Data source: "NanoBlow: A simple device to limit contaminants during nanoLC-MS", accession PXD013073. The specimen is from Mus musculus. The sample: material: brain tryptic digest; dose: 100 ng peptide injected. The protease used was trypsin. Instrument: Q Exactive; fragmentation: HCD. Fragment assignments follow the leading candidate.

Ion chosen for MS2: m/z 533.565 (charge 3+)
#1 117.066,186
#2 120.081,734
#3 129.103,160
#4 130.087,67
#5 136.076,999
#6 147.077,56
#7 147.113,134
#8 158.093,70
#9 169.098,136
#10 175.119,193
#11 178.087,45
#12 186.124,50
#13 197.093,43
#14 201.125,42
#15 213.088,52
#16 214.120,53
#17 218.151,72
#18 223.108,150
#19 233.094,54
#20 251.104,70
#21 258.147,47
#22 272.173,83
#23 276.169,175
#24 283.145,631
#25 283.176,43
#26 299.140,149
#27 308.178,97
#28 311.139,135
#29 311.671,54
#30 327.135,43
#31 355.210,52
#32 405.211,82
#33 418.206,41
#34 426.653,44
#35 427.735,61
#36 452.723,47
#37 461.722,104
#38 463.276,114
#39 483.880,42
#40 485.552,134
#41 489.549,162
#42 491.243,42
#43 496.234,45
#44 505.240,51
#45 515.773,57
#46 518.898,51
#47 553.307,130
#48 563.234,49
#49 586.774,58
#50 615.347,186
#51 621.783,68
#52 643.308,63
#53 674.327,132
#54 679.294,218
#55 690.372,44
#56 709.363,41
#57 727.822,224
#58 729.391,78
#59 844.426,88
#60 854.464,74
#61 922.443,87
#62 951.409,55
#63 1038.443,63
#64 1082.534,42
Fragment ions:
| m/z | ion |
|---|---|
| 117.07 | a1 |
| 158.09 | y1-NH3 |
| 175.12 | y1 |
| 214.12 | a2 |
| 276.17 | y2 |
| 308.18 | y5^2 |
| 405.21 | y3 |
| 426.65 | b7-H2O^2 |
| 485.55 | y12^3 |
| 491.24 | y8^2 |
| 615.35 | y5 |
| 621.78 | y10^2 |
| 679.29 | y11^2 |
| 727.82 | y12^2 |
| 729.39 | y6 |
| 844.43 | y7 |
| 1082.53 | y9 |
Sequences that fit:
1. [+57.0215]-SPDC[+57.0215]THDNPLETR (0.85)
Mods: carbamidomethylation on the N-terminus and carbamidomethylation on C4
Chemical formula: C63H99N21O26S
Monoisotopic mass: 1597.6791 Da
Backbone bonds with an ion: 11 of 12
Protein match: Sodium/potassium-transporting ATPase subunit alpha-3 (Atp1a3, Q6PIC6)
Residues: 218-230
Species: Mus musculus